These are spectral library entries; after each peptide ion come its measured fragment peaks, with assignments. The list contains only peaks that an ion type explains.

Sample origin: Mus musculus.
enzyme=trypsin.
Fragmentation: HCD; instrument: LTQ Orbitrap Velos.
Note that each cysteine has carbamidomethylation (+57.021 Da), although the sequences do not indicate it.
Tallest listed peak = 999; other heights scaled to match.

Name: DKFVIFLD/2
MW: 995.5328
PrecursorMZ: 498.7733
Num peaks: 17
72.081 86 imm. V
84.081 162 imm. K-NH3
86.097 999 imm. L/I
88.039 49 a1+
116.034 33 y1-H2O+
120.081 612 imm. F
134.044 142 y1+
226.120 57 b2-H2O+
229.120 28 y2-H2O+
233.165 184 internal IF-CO
244.131 57 b2+
247.133 176 y2+
261.159 90 internal IF
373.184 55 b3-H2O+
391.199 83 b3+
490.259 68 b4+
603.348 53 b5+
Match probability: 0.98